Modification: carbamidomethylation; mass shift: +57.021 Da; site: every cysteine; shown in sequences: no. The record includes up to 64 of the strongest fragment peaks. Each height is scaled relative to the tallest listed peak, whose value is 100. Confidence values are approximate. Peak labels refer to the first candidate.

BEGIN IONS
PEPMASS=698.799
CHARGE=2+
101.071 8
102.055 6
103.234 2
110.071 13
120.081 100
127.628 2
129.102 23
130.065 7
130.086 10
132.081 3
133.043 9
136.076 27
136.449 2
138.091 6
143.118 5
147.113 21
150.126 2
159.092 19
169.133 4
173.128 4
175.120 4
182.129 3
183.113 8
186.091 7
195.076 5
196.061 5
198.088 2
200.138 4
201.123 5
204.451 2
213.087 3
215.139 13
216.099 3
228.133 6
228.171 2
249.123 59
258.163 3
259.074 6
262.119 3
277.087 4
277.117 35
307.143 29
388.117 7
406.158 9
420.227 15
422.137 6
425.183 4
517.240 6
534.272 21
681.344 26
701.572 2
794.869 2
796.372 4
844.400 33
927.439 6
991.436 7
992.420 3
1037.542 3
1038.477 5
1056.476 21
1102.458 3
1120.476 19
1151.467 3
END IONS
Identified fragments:
147.113,y1
307.143,y2
420.227,y3
534.272,y4
681.344,y5
844.400,y6
991.436,y7
1120.476,y8
277.117,b2
406.158,b3
129.102,y1-H2O
130.086,y1-NH3
517.240,y4-NH3
927.439,y7-CH4SO
1056.476,y8-CH4SO
1102.458,y8-H2O
249.123,a2
200.138,int NL-CO
228.133,int NL
259.074,int EM[+15.9949]-H2O
262.119,int FN
277.087,int EM[+15.9949]
425.183,int YFN
102.055,Imm-E
120.081,Imm-F
133.043,Imm-C(cam)
136.076,Imm-Y
Peptide call: FEEM[+15.9949]YFNLCK (prob. 99%)
Calculated monoisotopic mass: 1395.5839 Da
Backbone bonds with an ion: 8 of 9
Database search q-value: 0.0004

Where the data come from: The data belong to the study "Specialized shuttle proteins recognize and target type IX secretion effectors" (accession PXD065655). organism=Flavobacterium johnsoniae. The sample: strain: CJ1827 (streptomycin-resistant derivative of ATCC 17061); material: cell lysate; medium: Casitone Yeast Extract (CYE); extract: anti-GFP co-immunoprecipitation after DSSO cross-linking. Protease used: trypsin. MS/MS acquired on Q Exactive Plus. Fragment m/z values are singly charged equivalents where a charge could be assigned, and as recorded otherwise.